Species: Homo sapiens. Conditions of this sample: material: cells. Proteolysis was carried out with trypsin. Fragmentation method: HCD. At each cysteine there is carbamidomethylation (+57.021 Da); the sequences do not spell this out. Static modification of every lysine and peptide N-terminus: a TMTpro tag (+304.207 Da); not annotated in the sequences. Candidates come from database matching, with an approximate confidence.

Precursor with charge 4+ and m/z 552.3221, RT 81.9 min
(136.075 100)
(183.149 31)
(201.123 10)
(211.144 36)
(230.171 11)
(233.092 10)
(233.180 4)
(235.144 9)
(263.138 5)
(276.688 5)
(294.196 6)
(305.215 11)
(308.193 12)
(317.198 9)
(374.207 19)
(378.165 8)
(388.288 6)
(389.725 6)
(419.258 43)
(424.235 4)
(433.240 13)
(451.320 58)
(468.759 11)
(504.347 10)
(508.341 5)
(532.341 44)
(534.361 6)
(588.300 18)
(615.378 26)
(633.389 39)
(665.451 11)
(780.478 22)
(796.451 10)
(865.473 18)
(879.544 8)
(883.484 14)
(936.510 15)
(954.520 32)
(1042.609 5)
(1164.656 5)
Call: NLTYSAPLYVDITK
Chance of being right: 99%
Bonds covered: 12 of 13
Source protein: DNA-directed RNA polymerase II subunit RPB2 (POLR2B, P30876)
Protein positions: 117-130
Organism: Homo sapiens
Matched peaks: 136.075: immonium Y, 451.320: y1, 532.341: b2, 419.258: b1, 633.389: b3, 211.144: internal PL, 954.520: b6, 183.149: internal PL-CO, 615.378: b3-H2O, 780.478: y4, 374.207: internal PLY, 865.473: b5-H2O, 588.300: internal PLYVD, 936.510: b6-H2O, 883.484: b5, 305.215: intact tag, 665.451: y3, 504.347: a2, 796.451: b4, 235.144: internal YV-CO, 879.544: y5, 378.165: internal YVD, 534.361: y2-H2O, 276.688: y2^2+, 1164.656: b8, 1042.609: y6, 263.138: internal YV